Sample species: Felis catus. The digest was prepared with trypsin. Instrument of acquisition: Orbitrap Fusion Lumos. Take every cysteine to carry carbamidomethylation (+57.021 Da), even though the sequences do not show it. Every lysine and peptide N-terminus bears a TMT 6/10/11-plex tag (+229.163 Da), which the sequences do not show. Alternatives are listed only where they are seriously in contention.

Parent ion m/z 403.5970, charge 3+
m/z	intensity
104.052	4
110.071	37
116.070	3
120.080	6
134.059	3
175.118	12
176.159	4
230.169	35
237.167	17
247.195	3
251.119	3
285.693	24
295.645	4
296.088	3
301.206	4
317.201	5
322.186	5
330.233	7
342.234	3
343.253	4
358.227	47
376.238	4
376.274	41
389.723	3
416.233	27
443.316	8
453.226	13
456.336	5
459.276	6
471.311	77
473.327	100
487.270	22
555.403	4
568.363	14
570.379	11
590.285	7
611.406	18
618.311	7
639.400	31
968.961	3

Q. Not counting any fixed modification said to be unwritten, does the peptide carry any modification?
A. No.

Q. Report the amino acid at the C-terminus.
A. That is lysine (K).

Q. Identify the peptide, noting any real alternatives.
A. IQAPPPK
Match probability: 90%

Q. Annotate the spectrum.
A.
- 376.27: y1
- 473.33: y2
- 237.17: y2^2
- 570.38: y3
- 285.69: y3^2
- 343.25: b1
- 471.31: b2
- 639.40: b4
- 443.32: a2
- 611.41: a4
- 230.17: cleaved tag

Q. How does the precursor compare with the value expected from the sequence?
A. -0.2 ppm, based on a calculated m/z of 403.5971.

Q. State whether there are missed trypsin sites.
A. No missed cleavages.